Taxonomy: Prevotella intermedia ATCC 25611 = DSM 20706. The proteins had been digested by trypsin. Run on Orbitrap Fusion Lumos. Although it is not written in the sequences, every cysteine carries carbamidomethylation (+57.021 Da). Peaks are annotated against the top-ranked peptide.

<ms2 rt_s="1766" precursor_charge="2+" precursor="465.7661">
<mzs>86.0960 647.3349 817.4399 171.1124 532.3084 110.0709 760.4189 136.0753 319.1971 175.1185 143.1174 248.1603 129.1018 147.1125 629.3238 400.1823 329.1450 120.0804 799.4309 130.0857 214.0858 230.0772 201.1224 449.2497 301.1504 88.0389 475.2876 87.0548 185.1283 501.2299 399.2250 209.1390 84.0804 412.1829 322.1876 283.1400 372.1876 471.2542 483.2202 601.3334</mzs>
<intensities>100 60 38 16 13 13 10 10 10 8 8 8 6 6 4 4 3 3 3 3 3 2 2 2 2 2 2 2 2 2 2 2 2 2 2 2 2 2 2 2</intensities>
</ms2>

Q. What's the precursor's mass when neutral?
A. 929.518 Da, where the mass equals 2 times (m/z − 1.00728).

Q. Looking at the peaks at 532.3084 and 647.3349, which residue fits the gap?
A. The two peaks differ by 115.0265; this matches aspartate (D), residue mass 115.0269.

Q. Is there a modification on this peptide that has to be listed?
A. No, none to report.

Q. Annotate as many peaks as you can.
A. y1 147.1125; y5 532.3084; y6 647.3349; y7 760.4189; b2 171.1124; b4 399.2250; y1-H2O 129.1018; y1-NH3 130.0857; y4-NH3²⁺ 201.1224; y6-H2O 629.3238; a2 143.1174; int. AL 185.1283; int. DN 230.0772; immonium K-NH3 84.0804; immonium L/I 86.0960; immonium N 87.0548; immonium D 88.0389

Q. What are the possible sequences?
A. {"VALDNTGIK": "98%"}

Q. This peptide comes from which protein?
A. SusC/RagA family protein (CLI71_08180, A0A2A6EEN9), residues 188 to 196.

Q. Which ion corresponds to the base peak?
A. For m/z 86.0960, the assignment is immonium L/I: the immonium ion of leucine or isoleucine.